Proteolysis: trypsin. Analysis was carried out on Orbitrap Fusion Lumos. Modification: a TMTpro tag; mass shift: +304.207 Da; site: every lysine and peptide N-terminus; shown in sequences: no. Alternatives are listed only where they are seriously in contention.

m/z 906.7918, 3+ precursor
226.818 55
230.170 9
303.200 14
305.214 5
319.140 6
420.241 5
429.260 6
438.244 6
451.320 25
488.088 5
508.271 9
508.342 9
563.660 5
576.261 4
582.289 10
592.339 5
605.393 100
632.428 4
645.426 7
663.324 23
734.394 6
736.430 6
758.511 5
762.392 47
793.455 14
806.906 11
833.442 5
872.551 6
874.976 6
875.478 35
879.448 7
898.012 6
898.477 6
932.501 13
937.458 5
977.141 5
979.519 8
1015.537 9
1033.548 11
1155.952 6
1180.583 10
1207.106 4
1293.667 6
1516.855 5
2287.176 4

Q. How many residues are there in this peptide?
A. 20 residues long.

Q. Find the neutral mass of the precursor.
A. The expression (m/z − 1.00728) × 3 evaluates to 2717.354 Da.

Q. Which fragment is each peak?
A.
mz,ion
451.320,y1
508.342,y2
605.393,y3
303.200,y3 2+
736.430,y4
793.455,y5
979.519,y7
420.241,b1
663.324,b3
762.392,b4
875.478,b5
932.501,b6
1033.548,b7
1180.583,b8
1293.667,b9
1015.537,b7-H2O
734.394,a4
319.140,GNF internal
305.214,intact tag

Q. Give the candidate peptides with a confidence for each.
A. DNEVLGTM(+15.99)IGNFQGEGMPGK [very high]

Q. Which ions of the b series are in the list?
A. b1, b3, b4, b5, b6, b7, b8 and b9.

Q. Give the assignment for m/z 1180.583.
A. m/z 1180.583, ion b8, the first 8 residues (DNEVLGTM), charge 1+.

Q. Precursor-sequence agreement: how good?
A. m/z calculated: 906.7956. Resulting error: -4.2 ppm.

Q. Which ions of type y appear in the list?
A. y1, y2, y3, y4, y5 and y7.